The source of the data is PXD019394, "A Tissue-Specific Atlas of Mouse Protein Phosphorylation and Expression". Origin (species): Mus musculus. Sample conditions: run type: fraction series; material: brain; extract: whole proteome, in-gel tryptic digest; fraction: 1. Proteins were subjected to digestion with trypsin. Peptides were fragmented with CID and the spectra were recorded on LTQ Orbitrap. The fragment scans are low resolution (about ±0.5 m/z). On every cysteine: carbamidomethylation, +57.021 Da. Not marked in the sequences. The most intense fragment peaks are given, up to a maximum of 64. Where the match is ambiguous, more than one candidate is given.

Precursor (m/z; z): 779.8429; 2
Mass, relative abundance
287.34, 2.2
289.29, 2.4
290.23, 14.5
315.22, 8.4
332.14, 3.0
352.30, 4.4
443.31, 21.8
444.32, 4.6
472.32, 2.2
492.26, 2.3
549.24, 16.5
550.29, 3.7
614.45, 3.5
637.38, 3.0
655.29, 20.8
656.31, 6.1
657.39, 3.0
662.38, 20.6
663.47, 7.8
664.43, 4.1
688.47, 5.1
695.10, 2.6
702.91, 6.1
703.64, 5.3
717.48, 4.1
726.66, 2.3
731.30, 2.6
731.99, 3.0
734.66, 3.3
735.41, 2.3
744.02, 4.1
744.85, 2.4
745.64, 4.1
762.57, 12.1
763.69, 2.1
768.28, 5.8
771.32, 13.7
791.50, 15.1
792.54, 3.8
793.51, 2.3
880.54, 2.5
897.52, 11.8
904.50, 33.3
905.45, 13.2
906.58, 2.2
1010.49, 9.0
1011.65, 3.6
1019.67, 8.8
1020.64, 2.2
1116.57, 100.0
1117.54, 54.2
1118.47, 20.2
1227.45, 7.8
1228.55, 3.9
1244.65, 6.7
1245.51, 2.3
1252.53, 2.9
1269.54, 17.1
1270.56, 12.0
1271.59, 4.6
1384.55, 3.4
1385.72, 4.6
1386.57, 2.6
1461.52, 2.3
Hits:
* PGCQPDLELGSDDR (prob. 99%)
Modified residues: only the fixed ones
Formula: C62H99N19O26S
Theoretical neutral mass: 1557.6729 Da
Cleavages seen: 11 of 13
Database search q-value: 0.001
Protein: Ryanodine receptor 2 (Ryr2, E9Q401)
Protein positions: 1120-1133
Species: Mus musculus
Measured neutral mass: 1557.671 Da
Order not fixed by the main ion series: P1-G2, S11-D12
Matched peaks: y2 290.23, y4 492.26, y5 549.24, y6 662.38, y7 791.50, y8 904.50, y9 1019.67, y10 1116.57, y11 1244.65, y12(2+) 702.91, b3 315.22, b4 443.31, b6 655.29, b7 768.28, b8 897.52, b9 1010.49, b12 1269.54, b13 1384.55, b6-H2O 637.38, b8-NH3 880.54, b12-NH3 1252.53, b4 13C 444.32, y5 13C 550.29, b6 13C 656.31, y6 13C 663.47, y7 13C 792.54, y8 13C 905.45, b9 13C 1011.65, y9 13C 1020.64, y10 13C 1117.54, y11 13C 1245.51, b12 13C 1270.56